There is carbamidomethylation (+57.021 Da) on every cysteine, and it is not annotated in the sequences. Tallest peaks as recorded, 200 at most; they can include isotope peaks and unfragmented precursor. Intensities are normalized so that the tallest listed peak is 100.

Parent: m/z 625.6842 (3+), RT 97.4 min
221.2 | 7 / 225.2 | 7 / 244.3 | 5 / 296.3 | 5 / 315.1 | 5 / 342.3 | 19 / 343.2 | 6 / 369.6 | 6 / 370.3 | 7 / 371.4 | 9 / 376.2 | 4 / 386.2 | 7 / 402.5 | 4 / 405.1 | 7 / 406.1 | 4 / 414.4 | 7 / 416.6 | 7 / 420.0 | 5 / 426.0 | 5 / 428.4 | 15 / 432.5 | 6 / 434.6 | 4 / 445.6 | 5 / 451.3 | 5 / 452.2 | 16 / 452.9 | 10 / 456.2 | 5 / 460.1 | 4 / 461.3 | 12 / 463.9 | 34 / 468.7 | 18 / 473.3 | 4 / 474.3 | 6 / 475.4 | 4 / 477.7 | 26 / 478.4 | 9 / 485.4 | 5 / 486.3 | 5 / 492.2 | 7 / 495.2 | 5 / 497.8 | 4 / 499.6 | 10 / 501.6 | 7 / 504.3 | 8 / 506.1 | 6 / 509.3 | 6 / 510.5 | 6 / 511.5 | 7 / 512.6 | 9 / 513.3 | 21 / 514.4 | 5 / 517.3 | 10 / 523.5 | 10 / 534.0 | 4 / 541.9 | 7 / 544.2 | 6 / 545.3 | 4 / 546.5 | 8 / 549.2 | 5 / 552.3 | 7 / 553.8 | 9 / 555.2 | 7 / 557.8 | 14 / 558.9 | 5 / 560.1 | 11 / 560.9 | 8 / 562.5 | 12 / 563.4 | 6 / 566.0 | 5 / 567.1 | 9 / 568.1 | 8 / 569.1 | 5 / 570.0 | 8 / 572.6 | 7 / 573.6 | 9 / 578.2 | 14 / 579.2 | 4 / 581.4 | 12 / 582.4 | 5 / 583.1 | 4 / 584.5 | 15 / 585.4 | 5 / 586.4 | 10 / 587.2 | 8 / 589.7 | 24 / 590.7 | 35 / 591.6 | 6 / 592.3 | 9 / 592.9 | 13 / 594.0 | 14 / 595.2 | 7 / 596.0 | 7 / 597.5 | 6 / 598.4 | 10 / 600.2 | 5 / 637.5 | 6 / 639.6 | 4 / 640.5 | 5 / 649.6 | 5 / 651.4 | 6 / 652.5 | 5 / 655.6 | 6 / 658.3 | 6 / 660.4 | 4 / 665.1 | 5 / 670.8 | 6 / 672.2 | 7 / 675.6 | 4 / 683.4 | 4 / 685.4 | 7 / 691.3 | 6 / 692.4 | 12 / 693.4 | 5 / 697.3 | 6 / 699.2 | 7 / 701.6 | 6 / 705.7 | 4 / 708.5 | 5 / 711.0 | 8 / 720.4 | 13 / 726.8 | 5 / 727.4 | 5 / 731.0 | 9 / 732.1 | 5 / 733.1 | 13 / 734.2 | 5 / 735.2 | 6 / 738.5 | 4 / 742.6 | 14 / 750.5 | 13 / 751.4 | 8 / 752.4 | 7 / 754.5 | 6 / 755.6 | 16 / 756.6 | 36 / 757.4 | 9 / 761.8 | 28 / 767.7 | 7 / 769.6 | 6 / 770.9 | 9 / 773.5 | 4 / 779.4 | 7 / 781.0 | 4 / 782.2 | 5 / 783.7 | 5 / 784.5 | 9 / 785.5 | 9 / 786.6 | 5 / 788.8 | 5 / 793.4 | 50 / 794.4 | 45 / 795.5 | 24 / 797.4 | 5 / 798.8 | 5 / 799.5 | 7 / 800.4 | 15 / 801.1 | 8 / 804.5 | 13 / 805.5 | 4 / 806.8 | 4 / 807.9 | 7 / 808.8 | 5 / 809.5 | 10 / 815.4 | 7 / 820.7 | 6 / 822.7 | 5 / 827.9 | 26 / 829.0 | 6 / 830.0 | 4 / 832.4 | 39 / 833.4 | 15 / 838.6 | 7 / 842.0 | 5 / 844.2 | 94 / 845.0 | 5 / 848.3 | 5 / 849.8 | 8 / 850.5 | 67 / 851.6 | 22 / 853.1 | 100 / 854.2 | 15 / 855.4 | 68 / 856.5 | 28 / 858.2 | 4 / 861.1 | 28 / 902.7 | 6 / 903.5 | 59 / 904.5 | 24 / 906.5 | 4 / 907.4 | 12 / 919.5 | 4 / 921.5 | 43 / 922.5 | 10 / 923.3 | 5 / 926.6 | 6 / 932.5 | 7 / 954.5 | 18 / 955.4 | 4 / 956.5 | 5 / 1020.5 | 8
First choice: AVSFK[+8.0142]SQVVAGTNYFIK[+8.0142]
Assignment confidence: 0.99
PTMs: a heavy SILAC label on K5 and a heavy SILAC label on K17; Theoretical neutral mass: 1874.0273 Da; Precursor error: +1.9 ppm; Matched intensity: 29%; Bond coverage: 12 of 16; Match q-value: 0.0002; Observed mass: 1874.031 Da; Stretches of unproven order: A1-V2, F4-Q7
Peak labels: 853.1 y15^2, 855.4 b8, 850.5 y7, 793.4 y6, 921.5 y8, 756.6 b7, 861.1 b16^2, 856.5 b8+i, 477.7 b9^2, 851.6 y7+i, 513.3 b10^2 or a5, 954.5 b9, 428.4 b8^2, 578.2 y4, 804.5 b15^2, 461.3 y8^2, 692.4 y5, 922.5 y8+i, 809.5 y14^2, 757.4 b7+i, 731.0 b14^2, 592.3 b12^2, 1020.5 y9, 693.4 y5+i, 579.2 y4+i, 955.4 b9+i

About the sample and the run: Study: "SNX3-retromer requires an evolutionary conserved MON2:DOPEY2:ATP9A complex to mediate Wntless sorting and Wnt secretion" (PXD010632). This sample is of Homo sapiens origin. The sample: strain: RPE-1; material: cell lysate; extract: GFP nanotrap immunoprecipitation; silac channels: GFP (light), GFP-SNX3 (medium), GFP-SNX12 (heavy). Protein digestion was performed with trypsin. MS2 spectra: CID, acquired on LTQ Orbitrap Velos. Expect fragment mass errors of up to 0.5 m/z.